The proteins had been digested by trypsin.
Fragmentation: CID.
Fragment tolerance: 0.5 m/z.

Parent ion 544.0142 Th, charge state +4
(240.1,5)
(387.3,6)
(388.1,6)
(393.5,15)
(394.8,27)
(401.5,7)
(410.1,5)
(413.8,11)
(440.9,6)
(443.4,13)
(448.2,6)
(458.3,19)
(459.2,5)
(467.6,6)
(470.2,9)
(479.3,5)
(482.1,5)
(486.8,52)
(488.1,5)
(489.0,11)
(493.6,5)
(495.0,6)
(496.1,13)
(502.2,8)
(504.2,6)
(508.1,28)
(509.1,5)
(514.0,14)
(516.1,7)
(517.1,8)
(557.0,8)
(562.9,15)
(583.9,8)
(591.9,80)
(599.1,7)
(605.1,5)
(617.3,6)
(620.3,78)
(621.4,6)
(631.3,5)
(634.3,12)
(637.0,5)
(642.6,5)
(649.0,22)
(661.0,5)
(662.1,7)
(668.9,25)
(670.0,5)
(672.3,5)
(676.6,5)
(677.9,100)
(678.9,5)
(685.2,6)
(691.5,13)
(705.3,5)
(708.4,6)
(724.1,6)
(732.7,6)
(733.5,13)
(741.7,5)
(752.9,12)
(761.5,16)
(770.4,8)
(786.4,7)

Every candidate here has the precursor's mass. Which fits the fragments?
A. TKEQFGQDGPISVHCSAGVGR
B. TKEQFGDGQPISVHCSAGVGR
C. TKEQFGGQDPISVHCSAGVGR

Answer: A (TKEQFGQDGPISVHCSAGVGR).

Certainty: 0.99
Fragment matches:
y14++ 677.9
y12++ 591.9
y13++ 620.3
y10++ 486.8
y12+++ 394.8
y7 649.0
y17+++ 562.9
y8++ 393.5
y16+++ 514.0
y20+++ or b6 691.5
b9++ 496.1
y9++ 443.4
b5 634.3
y13+++ 413.8
b4-NH3 470.2
y8 786.4
y15++ 741.7